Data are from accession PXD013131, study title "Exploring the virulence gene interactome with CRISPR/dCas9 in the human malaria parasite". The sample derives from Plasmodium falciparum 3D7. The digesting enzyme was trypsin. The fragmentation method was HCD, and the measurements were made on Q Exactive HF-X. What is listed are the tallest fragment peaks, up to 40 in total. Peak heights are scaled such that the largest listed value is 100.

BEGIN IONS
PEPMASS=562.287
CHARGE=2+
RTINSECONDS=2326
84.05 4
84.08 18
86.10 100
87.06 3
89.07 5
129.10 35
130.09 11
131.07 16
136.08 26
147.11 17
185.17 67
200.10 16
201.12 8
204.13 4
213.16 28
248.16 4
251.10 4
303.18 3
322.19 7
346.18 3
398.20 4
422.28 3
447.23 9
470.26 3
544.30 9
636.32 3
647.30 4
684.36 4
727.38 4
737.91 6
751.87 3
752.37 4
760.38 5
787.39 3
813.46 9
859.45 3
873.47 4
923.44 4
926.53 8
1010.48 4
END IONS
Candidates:
#1 YSLLNEEQK (about even)
Neutral mass: 1122.559 Da
Marked peaks:
| m/z | ion |
|---|---|
| 84.05 | Imm-E-H2O |
| 84.08 | Imm-K-NH3 |
| 86.10 | Imm-L/I |
| 87.06 | Imm-N |
| 129.10 | y1-H2O+ |
| 130.09 | y1-NH3+ |
| 136.08 | Imm-Y |
| 147.11 | y1+ |
| 251.10 | b2+ |
| 346.18 | b3-H2O+ |
| 647.30 | y5+ |
| 760.38 | y6+ |
| 873.47 | y7+ |